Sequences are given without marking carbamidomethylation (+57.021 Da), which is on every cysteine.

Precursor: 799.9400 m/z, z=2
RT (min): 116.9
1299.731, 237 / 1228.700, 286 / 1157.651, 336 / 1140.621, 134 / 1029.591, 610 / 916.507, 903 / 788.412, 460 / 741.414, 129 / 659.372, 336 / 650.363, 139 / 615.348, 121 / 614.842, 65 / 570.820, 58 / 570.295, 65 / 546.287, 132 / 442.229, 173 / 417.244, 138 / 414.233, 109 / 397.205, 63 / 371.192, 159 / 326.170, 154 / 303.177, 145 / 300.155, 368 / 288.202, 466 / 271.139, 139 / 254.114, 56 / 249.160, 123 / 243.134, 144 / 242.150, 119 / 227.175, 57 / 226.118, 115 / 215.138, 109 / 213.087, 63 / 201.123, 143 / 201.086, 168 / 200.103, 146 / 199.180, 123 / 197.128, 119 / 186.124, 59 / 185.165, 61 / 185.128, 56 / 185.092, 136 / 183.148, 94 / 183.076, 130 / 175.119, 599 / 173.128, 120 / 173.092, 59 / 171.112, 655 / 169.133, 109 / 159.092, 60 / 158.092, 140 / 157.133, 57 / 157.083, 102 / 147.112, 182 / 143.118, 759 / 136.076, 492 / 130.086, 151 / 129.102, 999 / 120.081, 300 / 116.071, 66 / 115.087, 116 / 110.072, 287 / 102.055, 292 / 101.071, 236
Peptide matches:
  GLEAAQIKELEELR, probability 99%
PTMs: none; Formula: C69H119N19O24; Calculated monoisotopic mass: 1597.8675 Da; Precursor error: -1.3 ppm; From protein: Nuclear mitotic apparatus protein 1 (NUMA1, Q14980); Location: 1071-1084; Observed mass: 1597.865 Da
Peak identities: y1 +R (175.119), y2 +L (288.202), y3 +E (417.244), y4 +E (546.287), y5 +L (659.372), y6 +E (788.412), y7 +K (916.507), y8 +I (1029.591), y9 +Q (1157.651), y10^2 +A (614.842), y11 +A (1299.731), y11^2 (650.363), b2 +GL (171.112), b3 +E (300.155), b4 +A (371.192), b5 +A (442.229), y1-NH3 (158.092), y9-NH3 (1140.621), y9-NH3^2 (570.820), a2 (143.118), a5 (414.233), int. EA-CO (173.092), int. EA-H2O (183.076), int. AQ (200.103), int. EA (201.086), int. LE-CO (215.138), int. QI (242.150), int. LE (243.134), int. AAQ (271.139), Q immonium (101.071), E immonium (102.055)

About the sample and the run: Organism(s): Homo sapiens. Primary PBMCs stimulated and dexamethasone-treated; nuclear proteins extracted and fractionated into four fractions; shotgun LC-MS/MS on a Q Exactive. Sample conditions: material: peripheral blood mononuclear cells; treatment: inflammatory stimulation plus dexamethasone; extract: nuclear proteins; method: Q Exactive LC-MS/MS. Protein cleavage by trypsin. Frag. method: HCD.